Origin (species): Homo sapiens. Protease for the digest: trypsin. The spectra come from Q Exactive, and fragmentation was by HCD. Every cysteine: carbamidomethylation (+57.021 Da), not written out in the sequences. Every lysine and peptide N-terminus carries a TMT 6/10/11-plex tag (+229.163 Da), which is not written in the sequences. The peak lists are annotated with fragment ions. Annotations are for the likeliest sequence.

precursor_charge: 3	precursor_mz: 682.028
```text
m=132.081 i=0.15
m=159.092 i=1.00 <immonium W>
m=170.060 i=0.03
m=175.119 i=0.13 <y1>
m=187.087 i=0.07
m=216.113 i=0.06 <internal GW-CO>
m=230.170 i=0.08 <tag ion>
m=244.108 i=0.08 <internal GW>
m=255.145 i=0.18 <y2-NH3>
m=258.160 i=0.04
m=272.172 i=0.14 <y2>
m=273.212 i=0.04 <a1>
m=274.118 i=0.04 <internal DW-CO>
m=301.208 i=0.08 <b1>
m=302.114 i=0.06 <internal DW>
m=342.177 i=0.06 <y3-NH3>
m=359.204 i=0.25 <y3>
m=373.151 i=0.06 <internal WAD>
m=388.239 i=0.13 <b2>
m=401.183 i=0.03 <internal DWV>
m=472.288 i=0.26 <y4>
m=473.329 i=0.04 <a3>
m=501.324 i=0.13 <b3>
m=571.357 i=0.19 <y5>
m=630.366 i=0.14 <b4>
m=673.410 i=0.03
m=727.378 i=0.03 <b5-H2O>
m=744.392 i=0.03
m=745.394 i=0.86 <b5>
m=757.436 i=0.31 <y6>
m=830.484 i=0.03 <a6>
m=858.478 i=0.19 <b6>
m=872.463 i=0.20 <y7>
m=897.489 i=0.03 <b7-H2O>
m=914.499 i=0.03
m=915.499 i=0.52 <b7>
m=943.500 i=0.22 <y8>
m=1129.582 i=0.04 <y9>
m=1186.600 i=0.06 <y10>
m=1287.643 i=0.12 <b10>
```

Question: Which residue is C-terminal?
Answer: The residue is arginine (R).

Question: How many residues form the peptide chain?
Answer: 16 residues in total.

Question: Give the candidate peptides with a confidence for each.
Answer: ASLEDLGWADWVLSPR
Probability: 0.99

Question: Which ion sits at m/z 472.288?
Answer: m/z 472.288 is y4: the last 4 residues (LSPR), charge 1+.

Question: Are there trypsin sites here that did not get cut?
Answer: None.

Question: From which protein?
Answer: Growth/differentiation factor 15 (GDF15, Q99988), residues 218 to 233.